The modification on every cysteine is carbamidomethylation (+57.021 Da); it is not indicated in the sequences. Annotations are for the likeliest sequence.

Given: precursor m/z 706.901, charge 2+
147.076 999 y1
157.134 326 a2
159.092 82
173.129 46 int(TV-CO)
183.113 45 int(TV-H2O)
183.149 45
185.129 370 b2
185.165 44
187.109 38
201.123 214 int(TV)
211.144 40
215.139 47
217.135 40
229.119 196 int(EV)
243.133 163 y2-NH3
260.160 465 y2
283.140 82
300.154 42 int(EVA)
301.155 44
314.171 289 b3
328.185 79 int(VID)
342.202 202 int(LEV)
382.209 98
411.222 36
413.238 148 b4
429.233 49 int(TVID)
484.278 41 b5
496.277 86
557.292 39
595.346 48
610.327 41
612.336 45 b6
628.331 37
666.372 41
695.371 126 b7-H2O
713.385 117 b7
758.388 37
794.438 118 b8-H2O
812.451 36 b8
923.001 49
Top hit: ALEVAQTVIDILQ
Estimated confidence: 99%
Other contenders: none close
Elemental formula: C63H109N15O21
Theoretical neutral mass: 1411.7922 Da
Share of listed intensity explained: 81%
Backbone bonds with an ion: 9 of 12
From protein: Pseudouridine 5'-phosphatase (PUDP, F6Q1R8)
Protein positions: 57-69
Observed mass: 1411.787 Da
Peptide ends: one end was not made by the enzyme

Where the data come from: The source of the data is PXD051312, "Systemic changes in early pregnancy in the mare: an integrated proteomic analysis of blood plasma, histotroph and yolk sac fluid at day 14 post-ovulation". Sample organism: Equus caballus. Protein cleavage by trypsin. Fragmentation by HCD.